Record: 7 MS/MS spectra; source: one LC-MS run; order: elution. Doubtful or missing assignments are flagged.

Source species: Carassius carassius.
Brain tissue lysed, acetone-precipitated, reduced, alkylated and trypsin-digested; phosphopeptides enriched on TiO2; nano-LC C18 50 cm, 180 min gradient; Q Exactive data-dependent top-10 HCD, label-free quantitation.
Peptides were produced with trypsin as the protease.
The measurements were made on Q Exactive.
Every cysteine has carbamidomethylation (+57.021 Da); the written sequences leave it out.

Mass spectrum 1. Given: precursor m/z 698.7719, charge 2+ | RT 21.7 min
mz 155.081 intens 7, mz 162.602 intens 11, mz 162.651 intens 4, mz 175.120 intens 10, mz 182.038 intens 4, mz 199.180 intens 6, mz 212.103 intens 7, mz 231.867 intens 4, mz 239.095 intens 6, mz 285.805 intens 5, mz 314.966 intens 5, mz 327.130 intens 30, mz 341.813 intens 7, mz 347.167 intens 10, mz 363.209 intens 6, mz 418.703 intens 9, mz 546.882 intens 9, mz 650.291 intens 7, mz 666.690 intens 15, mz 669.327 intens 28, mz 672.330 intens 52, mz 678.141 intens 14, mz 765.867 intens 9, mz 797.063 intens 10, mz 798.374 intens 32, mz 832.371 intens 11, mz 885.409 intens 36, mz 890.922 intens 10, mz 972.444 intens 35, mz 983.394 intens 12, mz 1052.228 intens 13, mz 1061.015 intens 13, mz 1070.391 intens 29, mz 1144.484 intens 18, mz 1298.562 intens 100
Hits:
* GPGDSSGS(ph)PEVGDR	98%
Formula: C51H82N17O27P | Explained intensity: 41% | Bond coverage: 6 of 13 | Protein match: Metadherin a isoform X1 (mtdha, A0A6P6RHW9) | Location: 220-233 | Neutral mass: 1395.529 Da
Peak annotations:
b2	155.081
y1	175.120
b3	212.103
b4	327.130
y3	347.167
y6	672.330
y8-H3PO4	798.374
y9-H3PO4	885.409
y10-H3PO4	972.444
y12-H3PO4	1144.484

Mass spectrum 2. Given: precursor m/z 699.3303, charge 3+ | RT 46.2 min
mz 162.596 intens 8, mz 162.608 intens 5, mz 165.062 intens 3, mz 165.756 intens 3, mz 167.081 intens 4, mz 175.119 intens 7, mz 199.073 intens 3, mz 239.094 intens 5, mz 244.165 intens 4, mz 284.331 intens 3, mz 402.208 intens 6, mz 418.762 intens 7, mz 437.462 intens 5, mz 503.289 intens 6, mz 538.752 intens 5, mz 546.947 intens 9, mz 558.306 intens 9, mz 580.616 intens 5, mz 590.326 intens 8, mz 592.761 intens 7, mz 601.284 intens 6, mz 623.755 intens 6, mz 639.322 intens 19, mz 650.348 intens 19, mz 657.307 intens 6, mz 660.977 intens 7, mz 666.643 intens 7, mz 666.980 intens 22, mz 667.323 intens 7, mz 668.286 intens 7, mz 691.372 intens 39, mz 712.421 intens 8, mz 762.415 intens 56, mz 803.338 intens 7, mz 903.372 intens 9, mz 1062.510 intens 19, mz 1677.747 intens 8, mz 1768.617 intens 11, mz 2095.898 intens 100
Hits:
* TGSRPGT(ph)PSIDNAATSNTLR	85%
Formula: C81H139N28O35P | Explained intensity: 38% | Bond coverage: 7 of 19 | Protein match: Transcription initiation factor IIF subunit alpha (LOC113045179, A0A6P6JN83) | Location: 428-447 | Neutral mass: 2094.969 Da
Peak annotations:
y1	175.119
b4	402.208
y4	503.289
y5	590.326
b12-NH3 2+	623.755
b7-H3PO4	639.322
y6	691.372
y7	762.415
b9-H2O	903.372
y10	1062.510
y16-NH3	1677.747

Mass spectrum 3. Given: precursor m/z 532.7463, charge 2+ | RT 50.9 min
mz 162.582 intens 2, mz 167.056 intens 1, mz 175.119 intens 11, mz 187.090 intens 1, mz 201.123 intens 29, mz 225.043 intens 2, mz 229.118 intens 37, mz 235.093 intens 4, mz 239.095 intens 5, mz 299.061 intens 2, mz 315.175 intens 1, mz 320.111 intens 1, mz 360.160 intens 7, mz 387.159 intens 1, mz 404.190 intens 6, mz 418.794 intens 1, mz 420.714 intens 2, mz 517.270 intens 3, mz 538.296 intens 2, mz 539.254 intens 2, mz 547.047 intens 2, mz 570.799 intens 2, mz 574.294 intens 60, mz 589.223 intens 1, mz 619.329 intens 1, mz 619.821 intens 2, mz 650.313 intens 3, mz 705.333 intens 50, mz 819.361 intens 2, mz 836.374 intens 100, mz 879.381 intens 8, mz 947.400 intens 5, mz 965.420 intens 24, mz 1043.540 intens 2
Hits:
* VEMMGLNDR	99%
Formula: C42H73N13O15S2 | Explained intensity: 88% | Bond coverage: 7 of 8 | Neutral mass: 1063.478 Da
Peak annotations:
y1	175.119
a2	201.123
b2	229.118
MMG internal	320.111
b3	360.160
y3-NH3	387.159
y3	404.190
y4	517.270
y5	574.294
y6	705.333
y7	836.374
y8-H2O	947.400
y8	965.420

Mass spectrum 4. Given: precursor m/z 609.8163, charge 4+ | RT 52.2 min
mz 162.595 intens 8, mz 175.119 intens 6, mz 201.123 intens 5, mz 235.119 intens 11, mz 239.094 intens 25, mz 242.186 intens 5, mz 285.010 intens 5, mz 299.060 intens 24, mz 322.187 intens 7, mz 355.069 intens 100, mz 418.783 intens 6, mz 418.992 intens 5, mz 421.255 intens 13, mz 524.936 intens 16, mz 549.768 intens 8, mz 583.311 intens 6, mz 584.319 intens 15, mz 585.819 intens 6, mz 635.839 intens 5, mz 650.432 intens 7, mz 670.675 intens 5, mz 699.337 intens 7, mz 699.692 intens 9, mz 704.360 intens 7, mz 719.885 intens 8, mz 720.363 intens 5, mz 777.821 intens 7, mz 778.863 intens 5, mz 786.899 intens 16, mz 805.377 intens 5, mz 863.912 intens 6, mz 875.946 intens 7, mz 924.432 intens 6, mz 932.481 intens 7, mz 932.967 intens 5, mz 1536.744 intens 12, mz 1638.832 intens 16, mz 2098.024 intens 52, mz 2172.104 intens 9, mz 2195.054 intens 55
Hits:
* KLPHISSHPALRS(ph)LDTEEAVR	85%
Formula: C102H171N32O35P | Explained intensity: 31% | Bond coverage: 7 of 20 | Neutral mass: 2435.236 Da
Peak annotations:
y1	175.119
b2	242.186
y11-H3PO4 2+	635.839
y6	704.360
y13-H3PO4 2+	719.885
y16 2+	924.432
y8	932.481
y13	1536.744
y18	2098.024
y19	2195.054

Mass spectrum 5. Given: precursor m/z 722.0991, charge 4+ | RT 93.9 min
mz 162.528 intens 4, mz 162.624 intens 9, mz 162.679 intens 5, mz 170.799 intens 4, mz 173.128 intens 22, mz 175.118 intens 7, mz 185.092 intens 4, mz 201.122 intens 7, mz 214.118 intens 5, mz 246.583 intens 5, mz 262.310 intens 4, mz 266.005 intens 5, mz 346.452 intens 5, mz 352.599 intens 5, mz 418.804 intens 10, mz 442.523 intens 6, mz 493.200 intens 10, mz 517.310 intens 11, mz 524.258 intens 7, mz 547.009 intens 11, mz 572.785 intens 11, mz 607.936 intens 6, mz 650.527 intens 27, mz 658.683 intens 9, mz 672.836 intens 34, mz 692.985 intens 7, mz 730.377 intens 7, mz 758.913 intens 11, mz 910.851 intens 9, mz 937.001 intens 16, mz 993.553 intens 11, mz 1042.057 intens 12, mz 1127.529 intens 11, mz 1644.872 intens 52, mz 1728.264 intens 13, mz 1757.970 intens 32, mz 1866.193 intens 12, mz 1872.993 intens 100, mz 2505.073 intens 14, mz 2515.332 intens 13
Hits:
* SPCHS(ph)PGPLDLQLRPQVEQSQLYR	65%
* S(ph)PCHSPGPLDLQLRPQVEQSQLYR	25%
Protein match: Zinc finger and BTB domain-containing protein 38-like (LOC113056091, A0A6P6L4C3) | Location: 1359-1382 | Neutral mass: 2884.367 Da
Peak annotations for the first candidate:
y1	175.118
b2	185.092
y12 2+	758.913
y15 2+	937.001
y16 2+	993.553
y17 2+	1042.057
y13	1644.872
y14	1757.970
y15	1872.993

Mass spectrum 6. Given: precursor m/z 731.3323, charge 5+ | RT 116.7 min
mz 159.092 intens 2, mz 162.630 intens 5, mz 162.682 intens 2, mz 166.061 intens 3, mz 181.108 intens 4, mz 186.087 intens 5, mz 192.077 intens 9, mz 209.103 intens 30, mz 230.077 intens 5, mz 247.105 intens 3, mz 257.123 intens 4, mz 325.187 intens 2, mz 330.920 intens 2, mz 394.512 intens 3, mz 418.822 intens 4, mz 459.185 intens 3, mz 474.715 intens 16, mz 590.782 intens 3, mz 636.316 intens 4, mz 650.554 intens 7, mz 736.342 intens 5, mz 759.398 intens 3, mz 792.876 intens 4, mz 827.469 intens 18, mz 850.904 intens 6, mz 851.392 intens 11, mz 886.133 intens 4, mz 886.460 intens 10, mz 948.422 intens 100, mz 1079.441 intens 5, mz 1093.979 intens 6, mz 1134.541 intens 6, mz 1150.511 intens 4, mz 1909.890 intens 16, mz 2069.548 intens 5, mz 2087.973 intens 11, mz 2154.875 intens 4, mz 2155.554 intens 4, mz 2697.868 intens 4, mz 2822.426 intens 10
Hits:
* AHPNIHFSVMHPGWVDT(ph)PTIANAMPDFHSSMK	45%
* AHPNIHFSVMHPGWVDTPT(ph)IANAMPDFHSSMK	10%
Neutral mass: 3651.625 Da
Peak annotations for the first candidate:
W immonium	159.092
a2	181.108
AN internal	186.087
b2	209.103
ANA internal	257.123
PNI internal	325.187
y8 2+	474.715
b11 2+	636.316
y6	736.342
y8	948.422
b19-H2O 2+	1093.979
b10	1134.541
y10	1150.511

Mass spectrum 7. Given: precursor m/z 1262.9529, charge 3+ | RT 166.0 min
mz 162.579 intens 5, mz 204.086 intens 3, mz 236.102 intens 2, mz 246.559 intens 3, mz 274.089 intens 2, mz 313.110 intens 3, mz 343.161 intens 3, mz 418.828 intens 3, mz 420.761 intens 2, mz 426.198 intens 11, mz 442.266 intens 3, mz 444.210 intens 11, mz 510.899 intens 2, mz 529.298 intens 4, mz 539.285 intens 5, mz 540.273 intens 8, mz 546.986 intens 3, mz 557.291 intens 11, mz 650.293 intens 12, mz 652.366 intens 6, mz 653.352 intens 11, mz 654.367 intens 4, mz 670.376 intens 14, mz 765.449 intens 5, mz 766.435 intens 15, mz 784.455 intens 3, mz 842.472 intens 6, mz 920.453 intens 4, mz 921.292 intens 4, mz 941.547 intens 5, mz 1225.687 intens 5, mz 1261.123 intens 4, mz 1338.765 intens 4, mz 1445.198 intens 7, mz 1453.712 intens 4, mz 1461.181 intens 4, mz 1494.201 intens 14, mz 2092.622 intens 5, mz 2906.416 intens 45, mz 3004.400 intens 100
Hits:
* LDNTILIPSS(ph)PDQNDSSQGDLGTLANVVTSLGHLSK	50%
* LDNTILIPSSPDQNDSS(ph)QGDLGTLANVVTSLGHLSK	15%
* LDNTILIPSSPDQNDS(ph)SQGDLGTLANVVTSLGHLSK	15%
* LDNTILIPS(ph)SPDQNDSSQGDLGTLANVVTSLGHLSK	5%
Protein match: Nuclear receptor subfamily 2 group C member 1 (nr2c1, A0A6P6K0V7) | Location: 251-286 | Neutral mass: 3785.837 Da
Peak annotations for the first candidate:
b3	343.161
b4-H2O	426.198
NTIL internal	442.266
b4	444.210
a5	529.298
b5-H2O	539.285
b5-NH3	540.273
b5	557.291
b6-H2O	652.366
b6-NH3	653.352
b6	670.376
b7-H2O	765.449
b7-NH3	766.435
y8	842.472
y9	941.547
y12	1225.687
y13	1338.765
y29-H3PO4 2+	1453.712
y29-NH3 2+	1494.201
y29-H3PO4	2906.416
y29	3004.400